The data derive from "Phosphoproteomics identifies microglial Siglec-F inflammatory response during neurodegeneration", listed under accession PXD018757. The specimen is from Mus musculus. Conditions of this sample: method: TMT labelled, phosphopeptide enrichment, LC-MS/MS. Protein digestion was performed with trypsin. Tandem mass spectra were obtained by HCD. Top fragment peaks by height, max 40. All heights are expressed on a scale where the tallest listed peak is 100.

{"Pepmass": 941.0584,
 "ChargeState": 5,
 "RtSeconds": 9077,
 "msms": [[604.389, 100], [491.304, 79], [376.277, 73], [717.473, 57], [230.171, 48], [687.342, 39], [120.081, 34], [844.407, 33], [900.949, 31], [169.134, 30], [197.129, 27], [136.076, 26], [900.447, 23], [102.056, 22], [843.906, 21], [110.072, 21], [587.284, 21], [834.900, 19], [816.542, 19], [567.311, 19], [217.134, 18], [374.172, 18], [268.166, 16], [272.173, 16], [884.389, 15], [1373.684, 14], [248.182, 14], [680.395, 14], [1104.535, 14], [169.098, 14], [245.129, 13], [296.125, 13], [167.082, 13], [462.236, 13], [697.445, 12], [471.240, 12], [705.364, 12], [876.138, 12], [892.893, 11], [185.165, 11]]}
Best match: [TMT6plex]-AEHIC[Carbamidomethyl]TYS[Phospho]LSPSELPVASVEK[TMT6plex]DS[Phospho]PES[Phospho]PFEVIIDK[TMT6plex]
Chance of being right: 35%
Alternative assignments: [TMT6plex]-AEHIC[Carbamidomethyl]TYSLS[Phospho]PSELPVASVEK[TMT6plex]DS[Phospho]PES[Phospho]PFEVIIDK[TMT6plex], 20%; [TMT6plex]-AEHIC[Carbamidomethyl]TYS[Phospho]LSPSELPVAS[Phospho]VEK[TMT6plex]DSPES[Phospho]PFEVIIDK[TMT6plex], 10%; [TMT6plex]-AEHIC[Carbamidomethyl]TYS[Phospho]LSPSELPVAS[Phospho]VEK[TMT6plex]DS[Phospho]PESPFEVIIDK[TMT6plex], 5%; something else, 30%
Too few site-determining ions to place the modification firmly.
Measured neutral mass: 4700.256 Da
Annotated peaks for the first candidate:
mz,ion
604.39,y3
491.30,y2
376.28,y1
717.47,y4
230.17,cleaved tag
687.34,b10-H3PO4^2+
120.08,imm. F
844.41,b13-H3PO4^2+ isotope
900.95,b14-H3PO4^2+ isotope
169.13,internal PV-CO
197.13,internal PV
136.08,imm. Y
900.45,b14-H3PO4^2+
102.06,imm. E
843.91,b13-H3PO4^2+
110.07,imm. H
587.28,b8-H3PO4^2+
816.54,y5
567.31,b3
217.13,internal PF-CO
374.17,internal PFE
268.17,internal PVA
1373.68,b10-H3PO4
680.40,b4
1104.54,b7
245.13,internal PF
462.24,b6-H2O^2+
471.24,b6^2+
892.89,b13^2+